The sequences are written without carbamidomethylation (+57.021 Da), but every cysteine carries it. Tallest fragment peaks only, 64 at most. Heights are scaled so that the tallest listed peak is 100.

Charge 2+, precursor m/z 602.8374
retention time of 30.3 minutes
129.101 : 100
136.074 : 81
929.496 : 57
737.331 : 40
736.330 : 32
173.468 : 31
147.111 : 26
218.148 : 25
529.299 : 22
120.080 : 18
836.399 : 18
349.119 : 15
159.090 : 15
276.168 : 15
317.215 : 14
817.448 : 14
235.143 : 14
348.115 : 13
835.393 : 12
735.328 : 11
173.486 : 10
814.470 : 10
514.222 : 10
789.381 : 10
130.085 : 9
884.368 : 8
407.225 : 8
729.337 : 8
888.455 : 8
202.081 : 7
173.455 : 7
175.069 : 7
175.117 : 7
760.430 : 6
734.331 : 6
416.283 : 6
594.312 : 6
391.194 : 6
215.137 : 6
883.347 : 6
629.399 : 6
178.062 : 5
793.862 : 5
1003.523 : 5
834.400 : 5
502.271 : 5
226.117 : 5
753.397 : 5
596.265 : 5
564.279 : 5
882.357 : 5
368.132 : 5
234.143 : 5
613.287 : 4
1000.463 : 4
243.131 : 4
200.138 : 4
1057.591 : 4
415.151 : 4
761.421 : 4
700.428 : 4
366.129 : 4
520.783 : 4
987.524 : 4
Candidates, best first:
1. FKDNANVVVAK 0.99
Calculated monoisotopic mass: 1203.6612 Da; Matched intensity: 41%; Bond coverage: 8 of 10; Neutral mass: 1203.660 Da; Order not fixed by the main ion series: A5-V7
Explained peaks: {"120.080": "imm. F", "129.101": "y1-H2O", "130.085": "y1-NH3", "147.111": "y1", "200.138": "y2-H2O", "218.148": "y2", "276.168": "b2", "317.215": "y3", "391.194": "b3", "415.151": "internal DNAN", "416.283": "y4", "529.299": "y10^2", "700.428": "y7", "789.381": "b7", "814.470": "y8", "888.455": "b8", "929.496": "y9", "987.524": "b9", "1057.591": "y10"}

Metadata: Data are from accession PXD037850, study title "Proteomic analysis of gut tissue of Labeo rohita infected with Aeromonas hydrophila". Sample species: Labeo rohita. Recorded for this sample: material: intestine tissue; treatment: vehicle (PBS injection); time: 48 hours post infection. Enzyme used for proteolysis: trypsin. Precursors were fragmented using HCD; instrument: Orbitrap Fusion.